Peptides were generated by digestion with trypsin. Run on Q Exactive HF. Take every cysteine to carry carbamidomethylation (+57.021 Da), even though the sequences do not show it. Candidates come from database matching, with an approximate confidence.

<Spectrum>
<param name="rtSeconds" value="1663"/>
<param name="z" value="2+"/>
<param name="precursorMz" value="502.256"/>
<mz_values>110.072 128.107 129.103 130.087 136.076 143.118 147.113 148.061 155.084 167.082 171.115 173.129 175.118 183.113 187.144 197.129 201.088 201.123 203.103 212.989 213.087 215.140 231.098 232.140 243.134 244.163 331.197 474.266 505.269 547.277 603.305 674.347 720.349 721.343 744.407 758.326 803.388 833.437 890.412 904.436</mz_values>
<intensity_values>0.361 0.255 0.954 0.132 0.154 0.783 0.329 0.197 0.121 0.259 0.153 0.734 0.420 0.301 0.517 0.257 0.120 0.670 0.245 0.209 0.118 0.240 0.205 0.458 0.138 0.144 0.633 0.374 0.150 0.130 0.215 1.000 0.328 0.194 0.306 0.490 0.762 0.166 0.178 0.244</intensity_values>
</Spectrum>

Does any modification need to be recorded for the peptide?
No, none.

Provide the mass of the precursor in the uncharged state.
By the relation M = (m/z − 1.00728) × 2, M is 1002.497 Da.

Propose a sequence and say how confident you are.
VTEAELEGR - high, 99%

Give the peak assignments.
175.118 = y_1 +R, 232.140 = y_2 +G, 474.266 = y_4 +LE, 603.305 = y_5 +E, 674.347 = y_6 +A, 803.388 = y_7 +E, 904.436 = y_8 +T, 201.123 = b_2 +VT, 183.113 = b_2-H2O, 173.129 = a_2

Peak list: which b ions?
b2.

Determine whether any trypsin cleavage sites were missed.
Missed cleavages: none.